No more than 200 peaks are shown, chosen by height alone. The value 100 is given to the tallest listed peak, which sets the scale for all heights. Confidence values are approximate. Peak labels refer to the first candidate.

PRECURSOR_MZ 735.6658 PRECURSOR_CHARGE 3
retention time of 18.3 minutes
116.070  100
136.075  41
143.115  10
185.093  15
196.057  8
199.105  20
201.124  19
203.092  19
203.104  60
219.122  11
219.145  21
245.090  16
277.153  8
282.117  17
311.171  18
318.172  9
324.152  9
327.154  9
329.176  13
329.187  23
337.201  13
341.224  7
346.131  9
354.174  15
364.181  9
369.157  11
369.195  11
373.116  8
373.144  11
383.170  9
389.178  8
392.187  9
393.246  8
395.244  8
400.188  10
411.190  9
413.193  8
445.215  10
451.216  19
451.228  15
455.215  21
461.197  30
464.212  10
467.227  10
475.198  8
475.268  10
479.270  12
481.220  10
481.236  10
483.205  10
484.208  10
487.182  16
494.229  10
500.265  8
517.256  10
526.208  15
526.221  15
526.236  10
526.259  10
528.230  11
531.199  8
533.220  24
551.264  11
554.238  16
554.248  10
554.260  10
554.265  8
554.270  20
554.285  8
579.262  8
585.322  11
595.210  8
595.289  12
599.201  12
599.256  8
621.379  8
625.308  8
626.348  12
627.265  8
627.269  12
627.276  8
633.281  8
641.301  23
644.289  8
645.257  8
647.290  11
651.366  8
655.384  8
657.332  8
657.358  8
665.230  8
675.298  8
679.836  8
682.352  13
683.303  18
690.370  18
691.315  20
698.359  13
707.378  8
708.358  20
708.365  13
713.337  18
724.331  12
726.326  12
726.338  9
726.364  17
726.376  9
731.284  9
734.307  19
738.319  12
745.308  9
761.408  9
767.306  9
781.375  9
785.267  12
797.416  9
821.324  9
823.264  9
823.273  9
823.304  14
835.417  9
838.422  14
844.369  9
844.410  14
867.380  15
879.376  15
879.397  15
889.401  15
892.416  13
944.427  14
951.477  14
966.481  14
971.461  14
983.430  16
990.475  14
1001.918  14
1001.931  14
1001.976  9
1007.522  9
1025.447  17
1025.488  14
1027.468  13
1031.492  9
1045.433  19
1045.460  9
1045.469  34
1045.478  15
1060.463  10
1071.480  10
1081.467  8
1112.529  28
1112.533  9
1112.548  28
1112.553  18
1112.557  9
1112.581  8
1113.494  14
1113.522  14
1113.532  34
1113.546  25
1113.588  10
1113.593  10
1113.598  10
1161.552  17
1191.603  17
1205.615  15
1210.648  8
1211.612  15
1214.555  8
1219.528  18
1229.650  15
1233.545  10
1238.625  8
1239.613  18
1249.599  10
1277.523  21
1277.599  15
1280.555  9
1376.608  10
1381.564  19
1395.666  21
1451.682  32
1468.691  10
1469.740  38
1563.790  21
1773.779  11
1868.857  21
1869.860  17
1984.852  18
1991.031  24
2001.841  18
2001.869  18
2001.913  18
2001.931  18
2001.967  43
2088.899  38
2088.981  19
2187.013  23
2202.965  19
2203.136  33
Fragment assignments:
* 116.070 = y1 +P
* 203.104 = y2 +S
* 1112.529 = y10
* 199.105 = b2 +TP
* 455.215 = b4 +QQ
* 627.269 = b6 +GD
* 726.338 = b7 +V
* 889.401 = b8 +Y
* 844.369 = b15^2
* 944.427 = b17^2 +SL
* 1001.931 = b18^2 +D
* 1045.469 = b19^2 +S
* 185.093 = y2-H2O
* 413.193 = y4-H2O
* 867.380 = y8-H2O
* 599.256 = y11-H2O^2
* 494.229 = b5-H2O
* 879.376 = b16-NH3^2
* 1984.852 = b18-H2O
* 354.174 = internal-PQQ
* 526.221 = internal-PQQGD
* 136.075 = imm. Y
Interpretation: TPQQGDVYTCQVEHTSLDSP (90%)
Modifications: none
Elemental formula: C92H141N25O36S
Monoisotopic mass: 2203.9692 Da
Precursor mass error: +2.9 ppm
Explained intensity: 17%
Source protein: HLA class II histocompatibility antigen, DP beta 1 chain (HLA-DPB1, P04440)
Residues: 191-210
Protein's organism: Homo sapiens
Precursor neutral mass: 2203.976 Da

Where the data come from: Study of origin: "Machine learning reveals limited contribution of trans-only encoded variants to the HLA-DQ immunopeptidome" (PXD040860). The sample is from Homo sapiens. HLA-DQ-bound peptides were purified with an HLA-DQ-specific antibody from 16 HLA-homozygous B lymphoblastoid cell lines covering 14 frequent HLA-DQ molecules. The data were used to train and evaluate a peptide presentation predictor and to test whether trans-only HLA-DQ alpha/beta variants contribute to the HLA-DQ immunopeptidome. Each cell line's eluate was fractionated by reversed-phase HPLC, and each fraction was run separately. HLA-DQ affinity purification with SPVL3 antibody from cell pellets, acid elution, offline C18 RP-HPLC fractionation at pH 2 (2-min fractions), with iRT peptides added; nanoLC C18 gradient, TripleTOF 5600, positive mode IDA with CID. Experimental condition: run type: fraction series; strain: IHW09052; material: HLA-homozygous B lymphoblastoid cells; medium: RPMI with 15% fetal bovine serum and sodium pyruvate; extract: HLA-DQ-bound peptides (SPVL3 antibody affinity eluate); fraction: RP-HPLC fraction 20. Prep note: protease digestion skipped. The mass spectrometer used for acquisition was TripleTOF 5600.